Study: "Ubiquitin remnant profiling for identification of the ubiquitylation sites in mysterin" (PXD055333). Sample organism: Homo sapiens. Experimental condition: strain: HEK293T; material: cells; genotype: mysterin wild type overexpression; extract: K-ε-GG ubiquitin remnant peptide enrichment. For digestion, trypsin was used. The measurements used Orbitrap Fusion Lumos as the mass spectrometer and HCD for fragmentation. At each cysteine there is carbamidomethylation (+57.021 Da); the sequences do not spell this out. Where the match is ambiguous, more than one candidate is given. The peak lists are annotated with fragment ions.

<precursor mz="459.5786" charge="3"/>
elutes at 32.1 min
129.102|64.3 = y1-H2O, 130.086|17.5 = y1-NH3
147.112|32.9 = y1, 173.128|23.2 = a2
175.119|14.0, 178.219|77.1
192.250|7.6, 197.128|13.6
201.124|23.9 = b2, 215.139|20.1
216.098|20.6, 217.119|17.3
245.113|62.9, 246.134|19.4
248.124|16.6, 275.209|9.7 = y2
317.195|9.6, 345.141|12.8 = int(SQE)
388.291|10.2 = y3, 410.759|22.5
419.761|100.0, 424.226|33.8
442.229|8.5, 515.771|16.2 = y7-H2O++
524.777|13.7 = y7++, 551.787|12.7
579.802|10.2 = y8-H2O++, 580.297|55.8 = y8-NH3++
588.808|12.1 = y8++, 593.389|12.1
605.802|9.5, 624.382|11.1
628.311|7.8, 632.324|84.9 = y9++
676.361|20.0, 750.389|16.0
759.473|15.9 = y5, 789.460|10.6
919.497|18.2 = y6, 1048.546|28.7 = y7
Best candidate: LSQECEK(+114.04)LKK
Estimated confidence: 99%
Modifications: a diglycine remnant of ubiquitin on K7
Elemental formula: C57H101N17O20S
Monoisotopic mass: 1375.7129 Da
Precursor error: +0.7 ppm
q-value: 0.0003
Source protein: Heat shock 70 kDa protein 4 (HSPA4, P34932)
Protein's organism: Homo sapiens